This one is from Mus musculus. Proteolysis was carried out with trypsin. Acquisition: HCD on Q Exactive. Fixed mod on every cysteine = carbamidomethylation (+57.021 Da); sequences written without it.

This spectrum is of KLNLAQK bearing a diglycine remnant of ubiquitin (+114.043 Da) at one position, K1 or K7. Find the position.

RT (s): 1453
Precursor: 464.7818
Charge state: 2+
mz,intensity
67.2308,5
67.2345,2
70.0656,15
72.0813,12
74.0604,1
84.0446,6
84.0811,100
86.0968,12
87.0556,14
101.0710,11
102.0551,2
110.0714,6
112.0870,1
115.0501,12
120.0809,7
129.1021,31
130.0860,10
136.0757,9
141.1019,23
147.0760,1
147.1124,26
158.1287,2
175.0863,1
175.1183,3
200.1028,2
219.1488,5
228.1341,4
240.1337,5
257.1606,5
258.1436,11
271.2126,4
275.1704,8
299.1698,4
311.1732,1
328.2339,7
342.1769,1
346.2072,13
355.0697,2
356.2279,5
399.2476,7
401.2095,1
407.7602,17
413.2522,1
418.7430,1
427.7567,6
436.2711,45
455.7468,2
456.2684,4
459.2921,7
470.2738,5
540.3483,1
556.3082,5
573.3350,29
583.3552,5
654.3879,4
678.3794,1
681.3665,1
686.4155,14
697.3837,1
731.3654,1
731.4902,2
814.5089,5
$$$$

Modified at K1: K[+114.0429]LNLAQK. The observation of y1 at 147.1124, y3 at 346.2072 and y6 at 686.4155 is consistent with K1 and inconsistent with K7.

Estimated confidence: high
Peak identities: 147.11: y1 +K | 275.17: y2 +Q | 346.21: y3 +A | 459.29: y4 +L | 573.34: y5 +N | 686.42: y6 +L | 356.23: b2 +K[+114.0429]L | 470.27: b3 +N | 583.36: b4 +L | 654.39: b5 +A | 129.10: y1-H2O | 130.09: y1-NH3 | 257.16: y2-H2O | 258.14: y2-NH3 | 556.31: y5-NH3 | 328.23: a2 | 456.27: parent-NH3 2+ | 299.17: NLA internal | 84.04: Q-NH3 immonium | 84.08: K-NH3 immonium | 86.10: L/I immonium | 87.06: N immonium | 101.07: Q immonium